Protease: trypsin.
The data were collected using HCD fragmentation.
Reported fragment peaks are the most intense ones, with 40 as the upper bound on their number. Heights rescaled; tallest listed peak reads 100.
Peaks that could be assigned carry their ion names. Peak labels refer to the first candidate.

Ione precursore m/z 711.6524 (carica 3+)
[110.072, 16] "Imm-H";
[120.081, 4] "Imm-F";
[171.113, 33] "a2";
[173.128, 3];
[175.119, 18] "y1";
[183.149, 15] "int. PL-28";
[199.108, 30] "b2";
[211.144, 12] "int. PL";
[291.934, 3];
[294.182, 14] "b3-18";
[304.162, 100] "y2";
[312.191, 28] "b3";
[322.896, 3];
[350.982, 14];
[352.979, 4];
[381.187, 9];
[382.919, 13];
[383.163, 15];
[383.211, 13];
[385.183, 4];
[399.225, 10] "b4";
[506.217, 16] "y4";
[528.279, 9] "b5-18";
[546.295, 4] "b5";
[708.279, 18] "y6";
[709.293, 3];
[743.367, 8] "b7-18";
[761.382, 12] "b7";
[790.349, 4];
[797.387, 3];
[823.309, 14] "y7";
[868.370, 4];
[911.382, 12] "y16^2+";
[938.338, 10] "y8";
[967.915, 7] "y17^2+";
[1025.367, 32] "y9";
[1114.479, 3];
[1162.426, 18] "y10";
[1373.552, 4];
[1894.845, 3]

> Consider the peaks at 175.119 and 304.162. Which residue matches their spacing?
A gap of 129.043 fits glutamate (E), residue mass 129.043.

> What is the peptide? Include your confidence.
TPLSFTNPLHSDDSDSDER 0.98